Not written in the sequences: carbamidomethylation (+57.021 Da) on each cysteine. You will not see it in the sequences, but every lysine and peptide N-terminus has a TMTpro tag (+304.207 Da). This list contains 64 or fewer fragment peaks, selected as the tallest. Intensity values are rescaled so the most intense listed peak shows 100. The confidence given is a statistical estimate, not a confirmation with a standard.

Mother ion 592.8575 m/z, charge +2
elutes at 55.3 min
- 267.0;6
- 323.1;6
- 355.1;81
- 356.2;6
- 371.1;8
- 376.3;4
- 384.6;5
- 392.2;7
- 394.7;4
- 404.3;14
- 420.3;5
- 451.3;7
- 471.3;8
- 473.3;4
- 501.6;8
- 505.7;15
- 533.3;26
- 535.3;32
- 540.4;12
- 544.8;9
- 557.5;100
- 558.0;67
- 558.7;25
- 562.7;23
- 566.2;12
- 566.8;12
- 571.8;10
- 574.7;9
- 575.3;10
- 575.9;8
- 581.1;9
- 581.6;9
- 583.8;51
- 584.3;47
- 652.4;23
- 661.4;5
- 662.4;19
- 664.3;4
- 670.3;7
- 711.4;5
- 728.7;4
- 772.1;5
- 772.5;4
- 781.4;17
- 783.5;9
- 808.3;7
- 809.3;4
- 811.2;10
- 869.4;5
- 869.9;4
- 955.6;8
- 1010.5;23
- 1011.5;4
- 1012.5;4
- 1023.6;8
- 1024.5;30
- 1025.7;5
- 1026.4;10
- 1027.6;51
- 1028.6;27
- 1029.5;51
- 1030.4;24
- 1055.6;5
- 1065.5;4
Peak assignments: 781.4 = y6, 404.3 = b1, 533.3 = b2, 670.3 = b3, 783.5 = b4, 1010.5 = b6, 376.3 = a1, 652.4 = y5 or b3-H2O, 583.8 = p-H2O(2+), 1011.5 = b6 iso1
Proposed sequence: VEHLLNR, probability 95%
Elemental formula: C46[13C]7H90N14[15N]2O14; Calculated mass: 1183.6998 Da; Precursor error: +0.5 ppm; Explained intensity: 17%; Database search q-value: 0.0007

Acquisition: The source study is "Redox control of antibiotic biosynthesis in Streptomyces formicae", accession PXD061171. Source organism: Streptomyces formicae. Sample details: material: whole-cell biomass; medium: SFM agar; time: 5 days growth. Proteolytic enzyme: trypsin. The instrument in this experiment was Orbitrap Eclipse; ions were fragmented by CID. The fragment scans are low resolution (about ±0.5 m/z).